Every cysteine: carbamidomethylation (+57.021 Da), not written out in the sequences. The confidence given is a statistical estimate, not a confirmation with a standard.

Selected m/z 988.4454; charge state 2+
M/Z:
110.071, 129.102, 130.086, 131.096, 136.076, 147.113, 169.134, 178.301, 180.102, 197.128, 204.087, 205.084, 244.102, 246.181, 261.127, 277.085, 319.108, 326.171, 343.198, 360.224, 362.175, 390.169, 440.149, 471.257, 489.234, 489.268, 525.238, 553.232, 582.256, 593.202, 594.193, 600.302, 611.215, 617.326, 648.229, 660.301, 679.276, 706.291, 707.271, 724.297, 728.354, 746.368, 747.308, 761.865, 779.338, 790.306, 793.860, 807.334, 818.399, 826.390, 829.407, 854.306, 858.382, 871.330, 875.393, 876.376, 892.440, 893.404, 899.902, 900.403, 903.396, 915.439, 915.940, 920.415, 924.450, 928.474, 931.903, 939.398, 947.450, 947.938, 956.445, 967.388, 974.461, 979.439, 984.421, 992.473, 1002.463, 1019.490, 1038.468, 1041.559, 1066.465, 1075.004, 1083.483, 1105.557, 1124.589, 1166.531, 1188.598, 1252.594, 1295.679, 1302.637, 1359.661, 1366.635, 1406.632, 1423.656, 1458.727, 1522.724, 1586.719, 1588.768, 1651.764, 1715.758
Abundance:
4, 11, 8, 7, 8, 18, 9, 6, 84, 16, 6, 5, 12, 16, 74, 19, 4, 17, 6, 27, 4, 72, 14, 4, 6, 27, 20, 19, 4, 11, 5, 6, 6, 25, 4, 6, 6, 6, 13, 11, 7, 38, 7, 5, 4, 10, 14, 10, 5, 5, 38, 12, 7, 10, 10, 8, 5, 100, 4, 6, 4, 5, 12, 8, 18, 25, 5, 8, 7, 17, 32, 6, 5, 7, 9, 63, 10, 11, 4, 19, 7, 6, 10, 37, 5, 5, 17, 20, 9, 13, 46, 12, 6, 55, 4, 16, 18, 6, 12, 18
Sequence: LM[Oxidation]EYGNM[Oxidation]LVM[Oxidation]EQENVK [firm, 99%]
Modifications: oxidation on M2, oxidation on M7 and oxidation on M10
Mass error: +1.3 ppm
Protein match: Ribulose bisphosphate carboxylase/oxygenase activase, chloroplastic (RCA, P10896)
Neutral mass: 1974.876 Da
Residues whose order the peaks leave open: none
Identified fragments: y1 147.113; y2 246.181; y3 360.224; y4 489.268; y5 617.326; y6 746.368; y7 893.404; y8 992.473; y9 1105.557; y10 1252.594; y11 1366.635; y12 1423.656; y13 1586.719; y13++ 793.860; y14 1715.758; y14++ 858.382; y15++ 931.903; b2 261.127; b3 390.169; b4 553.232; b6 724.297; b7 871.330; b8 984.421; b9 1083.483; y1-H2O 129.102; y1-NH3 130.086; y3-NH3 343.198; y4-H2O 471.257; y5-NH3 600.302; y6-H2O 728.354; y7-CH4SO 829.407; y7-H2O 875.393; y7-NH3 876.376; y8-CH4SO 928.474; y8-H2O 974.461; y9-CH4SO 1041.559; y10-CH4SO 1188.598; y11-CH4SO 1302.637; y12-CH4SO 1359.661; y12-NH3 1406.632; y13-CH4SO 1522.724; y13-CH4SO++ 761.865; y14-CH4SO 1651.764; y14-CH4SO++ 826.390; y15-CH4SO++ 899.902; b2-CH4SO 197.128; b3-CH4SO 326.171; b4-CH4SO 489.234; b6-CH4SO 660.301; b6-H2O 706.291; b6-NH3 707.271; b7-CH4SO 807.334; b7-NH3 854.306; b8-CH4SO 920.415; b8-NH3 967.388; b9-CH4SO 1019.490; b9-NH3 1066.465; b10-CH4SO 1166.531; a3 362.175; a4 525.238; precursor-CH4SO++ 956.445; precursor-H2O++ 979.439; internal-M[Oxidation]E 277.085; internal-GNM[Oxidation] 319.108; internal-M[Oxidation]EY 440.149; Imm-Y 136.076; y15-CH4SO++ iso1 900.403

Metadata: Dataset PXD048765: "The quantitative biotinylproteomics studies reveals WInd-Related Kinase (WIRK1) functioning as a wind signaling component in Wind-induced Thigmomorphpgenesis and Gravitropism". Sample origin: Arabidopsis thaliana. Instrument = Orbitrap Fusion Lumos.